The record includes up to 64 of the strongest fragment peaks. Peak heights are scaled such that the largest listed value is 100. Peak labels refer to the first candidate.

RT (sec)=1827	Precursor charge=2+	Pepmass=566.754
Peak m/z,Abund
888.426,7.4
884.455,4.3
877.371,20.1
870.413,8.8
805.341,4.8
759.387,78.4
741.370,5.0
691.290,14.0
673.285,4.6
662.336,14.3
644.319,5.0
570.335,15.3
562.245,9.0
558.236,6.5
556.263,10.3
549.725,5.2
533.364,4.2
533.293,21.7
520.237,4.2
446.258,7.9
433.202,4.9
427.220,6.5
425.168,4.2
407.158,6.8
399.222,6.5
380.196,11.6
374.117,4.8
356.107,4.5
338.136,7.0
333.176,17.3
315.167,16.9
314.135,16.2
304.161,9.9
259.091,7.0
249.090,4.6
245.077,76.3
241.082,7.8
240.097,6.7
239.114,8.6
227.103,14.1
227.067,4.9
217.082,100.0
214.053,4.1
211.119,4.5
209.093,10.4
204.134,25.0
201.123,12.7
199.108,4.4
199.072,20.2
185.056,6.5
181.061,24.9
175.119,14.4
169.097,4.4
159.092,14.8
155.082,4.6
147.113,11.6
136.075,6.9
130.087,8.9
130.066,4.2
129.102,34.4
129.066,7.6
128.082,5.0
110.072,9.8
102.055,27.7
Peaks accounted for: y1 +K at 147.113, y2 +G at 204.134, y3 +E at 333.176, y4 +I at 446.258, y5 +S at 533.293, y6 +E at 662.336, y7 +P at 759.387, y7 2+ at 380.196, y8 +E at 888.426, b2 +DE at 245.077, b3 +E at 374.117, y1-H2O at 129.102, y1-NH3 at 130.087, y3-H2O at 315.167, y6-H2O at 644.319, y7-H2O at 741.370, y8-H2O at 870.413, b2-H2O at 227.067, b3-H2O at 356.107, a2 at 217.082, p-NH3 2+ at 558.236, internal EP-CO at 199.108, internal SI at 201.123, internal EP-H2O at 209.093, internal EP at 227.103, internal EE-H2O at 241.082, internal EE at 259.091, internal PES at 314.135, internal PESI at 427.220, internal PESIE at 556.263, imm(E) at 102.055
Suggested sequence: DEEPESIEGK [near certain]
Calculated mass: 1131.4932 Da
Intensity explained: 68%
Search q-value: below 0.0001
Source protein: Zinc finger protein 609 (ZNF609, O15014)
Residues: 929-938
Organism: Homo sapiens
Neutral mass: 1131.493 Da
Order taken from the database: D1-E2

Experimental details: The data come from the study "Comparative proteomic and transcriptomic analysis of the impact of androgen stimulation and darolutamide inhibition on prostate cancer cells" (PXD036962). Sampled organism(s): Homo sapiens. Experimental condition: strain: VCaP; material: prostate cancer cell line. Protease: trypsin. Instrument: Q Exactive Plus (fragmentation by HCD).